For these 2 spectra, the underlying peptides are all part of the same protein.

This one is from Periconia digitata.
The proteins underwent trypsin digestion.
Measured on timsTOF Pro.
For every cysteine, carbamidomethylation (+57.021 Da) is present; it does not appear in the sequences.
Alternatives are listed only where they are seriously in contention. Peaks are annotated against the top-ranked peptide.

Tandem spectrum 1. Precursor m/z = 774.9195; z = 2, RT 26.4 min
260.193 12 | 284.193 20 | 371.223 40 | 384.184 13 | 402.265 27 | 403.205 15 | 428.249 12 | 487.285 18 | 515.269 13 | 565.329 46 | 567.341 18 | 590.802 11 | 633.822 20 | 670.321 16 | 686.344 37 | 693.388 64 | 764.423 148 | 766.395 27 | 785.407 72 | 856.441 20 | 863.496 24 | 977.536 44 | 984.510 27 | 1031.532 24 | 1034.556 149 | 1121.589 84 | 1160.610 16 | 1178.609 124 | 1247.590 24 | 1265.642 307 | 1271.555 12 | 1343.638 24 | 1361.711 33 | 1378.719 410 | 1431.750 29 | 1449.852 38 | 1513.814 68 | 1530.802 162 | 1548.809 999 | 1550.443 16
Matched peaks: y2 260.193 | y4 402.265 | y5 565.329 | y6 693.388 | y7 764.423 | y8 863.496 | y9 977.536 | y10 1034.556 | y11 1121.589 | y12 1178.609 | y13 1265.642 | y14 1378.719 | b3 284.193 | b4 371.223 | b5 428.249 | b6 515.269 | b8 686.344 | b9 785.407 | b10 856.441 | b11 984.510 | y12-18 1160.610 | y14-17 1361.711 | y15-18 1431.750 | a6 487.285 | precursor-17^2 766.395
Potential peptides:
- VAISGSGNVAQYAALK | almost certain, 99%

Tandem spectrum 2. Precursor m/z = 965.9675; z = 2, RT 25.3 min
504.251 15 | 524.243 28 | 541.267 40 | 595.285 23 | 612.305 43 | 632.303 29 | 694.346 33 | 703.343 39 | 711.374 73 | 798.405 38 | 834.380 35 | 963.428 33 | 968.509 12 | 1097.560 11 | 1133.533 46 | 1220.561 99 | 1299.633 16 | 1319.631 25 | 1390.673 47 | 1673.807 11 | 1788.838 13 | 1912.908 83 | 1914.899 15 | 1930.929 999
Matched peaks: y4 504.251 | y5 632.303 | y6 703.343 | y7 834.380 | y8 963.428 | y10 1133.533 | y11 1220.561 | y12 1319.631 | y13 1390.673 | y18 1788.838 | b7 541.267 | b8 612.305 | b9 711.374 | b10 798.405 | b12 968.509 | b13 1097.560 | b15 1299.633 | b7-17 524.243 | b8-17 595.285 | b9-17 694.346 | precursor 1930.929
Potential peptides:
- AANAGGVAVSGLEMAQNSQR | almost certain, 99%

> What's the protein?
Glutamate dehydrogenase (PDIGIT_LOCUS11818, A0A9W4UM32).

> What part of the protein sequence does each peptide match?
VAISGSGNVAQYAALK (223-238), AANAGGVAVSGLEMAQNSQR (368-387).

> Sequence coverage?
36 of 451 residues (8%).